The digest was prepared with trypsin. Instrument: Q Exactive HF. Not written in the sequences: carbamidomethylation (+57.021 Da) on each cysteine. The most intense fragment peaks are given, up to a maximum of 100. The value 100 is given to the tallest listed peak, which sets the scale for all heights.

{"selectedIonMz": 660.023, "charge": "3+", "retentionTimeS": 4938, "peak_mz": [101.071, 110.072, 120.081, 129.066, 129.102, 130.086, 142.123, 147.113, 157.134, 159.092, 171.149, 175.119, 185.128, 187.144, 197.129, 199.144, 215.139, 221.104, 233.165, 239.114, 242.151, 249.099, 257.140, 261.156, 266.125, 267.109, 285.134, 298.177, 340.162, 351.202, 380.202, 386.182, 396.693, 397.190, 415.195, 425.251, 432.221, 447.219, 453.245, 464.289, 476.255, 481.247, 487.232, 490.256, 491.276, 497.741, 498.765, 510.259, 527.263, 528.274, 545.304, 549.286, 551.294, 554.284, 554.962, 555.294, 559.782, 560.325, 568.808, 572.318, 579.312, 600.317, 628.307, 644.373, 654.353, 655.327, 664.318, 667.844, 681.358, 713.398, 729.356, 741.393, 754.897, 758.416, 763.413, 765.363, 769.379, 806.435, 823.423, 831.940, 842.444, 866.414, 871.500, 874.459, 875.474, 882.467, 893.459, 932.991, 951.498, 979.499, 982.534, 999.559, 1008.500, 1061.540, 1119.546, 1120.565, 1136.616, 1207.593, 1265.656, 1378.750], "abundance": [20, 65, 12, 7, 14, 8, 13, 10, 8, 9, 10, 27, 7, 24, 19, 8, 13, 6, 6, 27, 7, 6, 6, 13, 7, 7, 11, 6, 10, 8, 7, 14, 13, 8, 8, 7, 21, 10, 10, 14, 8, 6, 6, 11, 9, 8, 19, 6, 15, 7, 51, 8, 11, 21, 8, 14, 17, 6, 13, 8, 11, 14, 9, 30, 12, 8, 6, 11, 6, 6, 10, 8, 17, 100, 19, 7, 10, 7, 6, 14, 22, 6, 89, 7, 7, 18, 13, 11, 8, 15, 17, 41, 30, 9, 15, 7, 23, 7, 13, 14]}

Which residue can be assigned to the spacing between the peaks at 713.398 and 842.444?
The distance between the peaks is 129.046, which fits the residue mass of glutamate (E), 129.043.

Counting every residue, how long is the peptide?
It contains 16 residues.

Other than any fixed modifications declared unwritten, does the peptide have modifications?
The answer is no.

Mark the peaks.
y1	175.119
y3	432.221
y4	545.304
y5	644.373
y6	758.416
y7	871.500
y8	999.559
y9	1136.616
y9++	568.808
y10	1265.656
y11	1378.750
y12++	763.413
y13++	831.940
y13+++	554.962
y14++	882.467
y15++	932.991
b2	215.139
b4	453.245
b5	600.317
b6	713.398
b7	842.444
b8	979.499
b8++	490.256
b9++	554.284
b11++	667.844
y3-NH3	415.195
y4-NH3	528.274
y6-NH3	741.393
y8-NH3	982.534
y8-H2O++	491.276
y11-NH3++	681.358
y12-NH3++	754.897
y13-NH3++	823.423
b2-H2O	197.129
b3-H2O	298.177
b8-H2O++	481.247
b15-H2O++	893.459
a2	187.144
a4	425.251
a5	572.318
p-NH3+++	654.353
int TH-H2O	221.104
int TH	239.114
int QL	242.151
int EH-H2O	249.099
int HF-CO	257.140
int HQ	266.125
int EH	267.109
int HF	285.134
int TTH	340.162
int THF	386.182
int TTHF	487.232
int HFLE	527.263
Q immonium	101.071
H immonium	110.072
F immonium	120.081
y13+++ isotope	555.294

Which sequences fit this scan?
#1 ITTHFLEHQLNVIQER - very strong